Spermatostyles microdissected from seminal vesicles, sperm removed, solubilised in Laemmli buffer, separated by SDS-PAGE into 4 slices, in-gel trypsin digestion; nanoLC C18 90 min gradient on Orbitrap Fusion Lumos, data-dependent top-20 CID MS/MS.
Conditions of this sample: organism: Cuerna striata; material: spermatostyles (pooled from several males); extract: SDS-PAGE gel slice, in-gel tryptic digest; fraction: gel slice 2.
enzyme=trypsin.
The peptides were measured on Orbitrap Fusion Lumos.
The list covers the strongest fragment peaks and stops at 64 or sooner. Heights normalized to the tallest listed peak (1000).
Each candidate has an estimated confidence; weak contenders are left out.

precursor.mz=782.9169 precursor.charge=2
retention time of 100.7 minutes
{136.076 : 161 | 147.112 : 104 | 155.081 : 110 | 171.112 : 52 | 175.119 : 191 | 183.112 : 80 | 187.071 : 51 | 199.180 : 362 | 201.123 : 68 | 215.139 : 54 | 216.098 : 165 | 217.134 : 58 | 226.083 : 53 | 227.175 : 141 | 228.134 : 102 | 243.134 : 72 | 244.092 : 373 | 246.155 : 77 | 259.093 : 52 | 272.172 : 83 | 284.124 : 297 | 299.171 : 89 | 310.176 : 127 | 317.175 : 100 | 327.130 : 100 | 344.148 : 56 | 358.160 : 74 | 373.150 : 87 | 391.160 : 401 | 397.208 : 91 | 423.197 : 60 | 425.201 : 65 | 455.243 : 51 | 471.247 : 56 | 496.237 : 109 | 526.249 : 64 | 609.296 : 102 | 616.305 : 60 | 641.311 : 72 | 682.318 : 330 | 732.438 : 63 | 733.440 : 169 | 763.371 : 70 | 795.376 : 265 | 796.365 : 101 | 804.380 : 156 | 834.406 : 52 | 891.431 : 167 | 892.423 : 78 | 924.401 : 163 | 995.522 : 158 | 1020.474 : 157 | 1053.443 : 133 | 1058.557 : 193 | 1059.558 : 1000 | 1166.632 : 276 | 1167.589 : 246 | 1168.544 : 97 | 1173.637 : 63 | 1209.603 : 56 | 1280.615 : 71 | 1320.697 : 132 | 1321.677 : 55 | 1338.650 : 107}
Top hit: IIEDVSLIWADYK (very high)
Chemical formula: C74H113N15O22
Theoretical neutral mass: 1563.8185 Da
Share of listed intensity explained: 22%
Cleavages seen: 9 of 12
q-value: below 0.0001
From protein: UTP--glucose-1-phosphate uridylyltransferase (g.18388, A0A1B6F8J5)
Residues: 8-20
Residues whose order the peaks leave open: S6-I8
Peaks accounted for:
y1	147.112
y2	310.176
y3	425.201
y4	496.237
y5	682.318
y8	995.522
y10	1209.603
y11	1338.650
b2	227.175
b4	471.247
a2	199.180
internal IED	358.160
internal WAD	373.150
imm(Y)	136.076